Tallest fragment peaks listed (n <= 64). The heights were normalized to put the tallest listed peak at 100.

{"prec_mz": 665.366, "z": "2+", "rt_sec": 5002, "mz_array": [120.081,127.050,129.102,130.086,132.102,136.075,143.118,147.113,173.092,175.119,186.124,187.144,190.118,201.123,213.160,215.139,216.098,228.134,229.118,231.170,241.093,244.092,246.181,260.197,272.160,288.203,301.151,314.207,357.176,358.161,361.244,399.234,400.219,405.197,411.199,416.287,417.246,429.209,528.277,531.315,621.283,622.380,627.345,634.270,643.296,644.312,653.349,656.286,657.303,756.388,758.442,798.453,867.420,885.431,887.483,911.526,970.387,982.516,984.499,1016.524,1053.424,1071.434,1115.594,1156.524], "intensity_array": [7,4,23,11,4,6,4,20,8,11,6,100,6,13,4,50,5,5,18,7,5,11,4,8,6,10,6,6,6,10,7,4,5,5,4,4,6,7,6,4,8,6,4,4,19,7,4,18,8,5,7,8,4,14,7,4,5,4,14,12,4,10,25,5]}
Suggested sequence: TIVEEVQDGKVI
Chance of being right: 99%
Lower-ranked matches: n/a
Elemental formula: C58H100N14O21
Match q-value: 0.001
From protein: Keratin, type I cytoskeletal 17 (KRT17, Q04695)
Residues: 410-421
Species: Homo sapiens
Precursor neutral mass: 1328.717 Da
Cleavage: one end was not made by the enzyme
Order taken from the database: T1-I2, V6-Q7, G9-K10
Identified fragments: y1 (132.10) | y2 (231.17) | y4 (416.29) | y5 (531.32) | y7 (758.44) | y8 (887.48) | y9 (1016.52) | y10 (1115.59) | b2 (215.14) | b3 (314.21) | y2-H2O (213.16) | b6-H2O (653.35) | a2 (187.14) | int(DGK) (301.15) | int(EVQ) (357.18) | int(VEE) (358.16) | int(DGKV) (400.22) | int(QDGK) (429.21)

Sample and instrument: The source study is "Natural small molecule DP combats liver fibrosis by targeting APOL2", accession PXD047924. In terms of species, the sample is from Homo sapiens. Conditions of this sample: strain: LX-2; material: hepatic stellate cells (live-cell labeling); comparison: 10 µM DP-PT probe versus no-probe control. Enzyme used for proteolysis: trypsin. Acquisition details: instrument Q Exactive, fragmentation HCD.